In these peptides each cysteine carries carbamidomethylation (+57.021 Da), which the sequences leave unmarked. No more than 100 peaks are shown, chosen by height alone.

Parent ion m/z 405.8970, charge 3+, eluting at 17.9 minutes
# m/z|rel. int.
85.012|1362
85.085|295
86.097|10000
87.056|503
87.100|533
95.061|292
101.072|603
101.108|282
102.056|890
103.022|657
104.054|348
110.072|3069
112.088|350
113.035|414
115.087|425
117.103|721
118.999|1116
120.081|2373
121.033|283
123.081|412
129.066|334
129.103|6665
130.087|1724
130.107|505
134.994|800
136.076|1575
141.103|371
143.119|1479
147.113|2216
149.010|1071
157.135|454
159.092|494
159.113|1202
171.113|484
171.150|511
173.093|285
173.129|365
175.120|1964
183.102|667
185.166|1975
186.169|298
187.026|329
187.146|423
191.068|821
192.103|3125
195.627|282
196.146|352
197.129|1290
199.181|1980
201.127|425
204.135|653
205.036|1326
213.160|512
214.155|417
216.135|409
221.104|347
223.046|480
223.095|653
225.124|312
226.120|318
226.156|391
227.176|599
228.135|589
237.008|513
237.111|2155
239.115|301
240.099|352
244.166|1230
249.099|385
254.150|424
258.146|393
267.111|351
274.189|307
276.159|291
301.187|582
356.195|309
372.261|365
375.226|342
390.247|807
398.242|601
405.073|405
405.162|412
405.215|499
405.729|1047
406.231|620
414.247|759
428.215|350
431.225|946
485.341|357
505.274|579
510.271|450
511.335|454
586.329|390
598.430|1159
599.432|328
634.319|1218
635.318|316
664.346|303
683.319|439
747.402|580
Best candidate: VQQLIEDSKR
ID confidence: very strong
Elemental formula: C51H90N16O18
Calculated mass: 1214.6619 Da
Intensity explained: 22%
Bonds covered: 7 of 9
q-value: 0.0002
Protein: Ribonuclease Y (rny, Q1PVG9)
Neutral mass: 1214.669 Da
Order not shown by the fragments: V1-Q2, S8-K9
Assignments: imm L/I at 86.097, y1 at 175.120, y5 at 634.319, imm E at 102.056, y3 at 390.247, imm Q at 101.072, b2 at 228.135, y6 at 747.402, y4 at 505.274, imm L/I M+1 at 87.100, imm R-NH3 at 112.088, y5 M+1 at 635.318, b3 at 356.195, imm K at 101.108, y3²⁺ at 195.627

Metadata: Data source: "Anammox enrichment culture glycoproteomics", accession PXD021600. The study's record names Candidatus Kuenenia stuttgartensis and Candidatus Brocadia sapporoensis. The proteins were cleaved with trypsin. The mass spectrometer used was Q Exactive, with HCD as the fragmentation method.